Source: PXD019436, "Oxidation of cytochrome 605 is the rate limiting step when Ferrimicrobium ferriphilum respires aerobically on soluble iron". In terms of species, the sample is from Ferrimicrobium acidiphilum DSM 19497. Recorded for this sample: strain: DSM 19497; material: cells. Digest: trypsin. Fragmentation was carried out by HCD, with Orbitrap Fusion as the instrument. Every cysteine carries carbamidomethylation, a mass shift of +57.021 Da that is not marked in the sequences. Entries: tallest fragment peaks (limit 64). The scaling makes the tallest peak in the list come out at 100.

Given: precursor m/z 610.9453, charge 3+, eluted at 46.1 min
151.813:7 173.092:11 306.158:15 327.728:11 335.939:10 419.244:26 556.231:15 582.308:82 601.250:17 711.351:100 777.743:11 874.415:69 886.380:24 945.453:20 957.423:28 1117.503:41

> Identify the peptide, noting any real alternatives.
- AEGDDLLGDAYEYLMR | 99%

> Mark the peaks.
| m/z | ion |
|---|---|
| 711.351 | y5 |
| 582.308 | y4 |
| 874.415 | y6 |
| 1117.503 | y9 |
| 957.423 | b10 |
| 419.244 | y3 |
| 886.380 | b9 |
| 945.453 | y7 |
| 601.250 | b6 |
| 306.158 | y2 |
| 173.092 | a2 |

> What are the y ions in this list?
y2, y3, y4, y5, y6, y7 and y9.

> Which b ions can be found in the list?
b6, b9 and b10.

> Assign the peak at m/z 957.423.
m/z 957.423 is due to b10, that is, the first 10 residues (AEGDDLLGDA), charge 1+.

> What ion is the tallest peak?
Assignment for m/z 711.351: y5, i.e. the last 5 residues (EYLMR), charge 1+.